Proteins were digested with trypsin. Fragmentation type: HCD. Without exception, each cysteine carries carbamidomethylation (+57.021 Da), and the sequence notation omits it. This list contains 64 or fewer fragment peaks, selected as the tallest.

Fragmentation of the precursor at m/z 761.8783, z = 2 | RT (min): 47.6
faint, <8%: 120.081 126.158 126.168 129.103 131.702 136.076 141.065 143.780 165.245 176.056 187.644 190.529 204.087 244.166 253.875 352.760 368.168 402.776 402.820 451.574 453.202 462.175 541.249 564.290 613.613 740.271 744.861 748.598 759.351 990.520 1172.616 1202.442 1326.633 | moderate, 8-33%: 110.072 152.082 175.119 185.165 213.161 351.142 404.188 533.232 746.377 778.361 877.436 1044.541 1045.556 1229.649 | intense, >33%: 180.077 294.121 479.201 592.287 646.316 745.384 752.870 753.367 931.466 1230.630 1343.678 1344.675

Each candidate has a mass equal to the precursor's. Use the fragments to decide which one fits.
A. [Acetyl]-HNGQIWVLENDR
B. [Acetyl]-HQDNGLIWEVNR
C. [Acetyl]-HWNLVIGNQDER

Final answer: A, [Acetyl]-HNGQIWVLENDR. A count of matched b and y ions gives 18 for A, 3 for B and 3 for C.

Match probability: 0.99
Fragment matches: 175.119 -> y(1) | 404.188 -> y(3) | 533.232 -> y(4) | 646.316 -> y(5) | 745.384 -> y(6) | 931.466 -> y(7) | 1044.541 -> y(8) | 1172.616 -> y(9) | 1229.649 -> y(10) | 1343.678 -> y(11) | 180.077 -> b(1) | 294.121 -> b(2) | 351.142 -> b(3) | 479.201 -> b(4) | 592.287 -> b(5) | 778.361 -> b(6) | 877.436 -> b(7) | 990.520 -> b(8) | 1326.633 -> y(11)-NH3 | 462.175 -> b(4)-NH3 | 152.082 -> a(1) | 564.290 -> a(5) | 752.870 -> precursor-H2O^2+ | 753.367 -> precursor-NH3^2+ | 185.165 -> int(VL-CO) | 213.161 -> int(VL) | 110.072 -> immonium H | 1344.675 -> y(11) iso1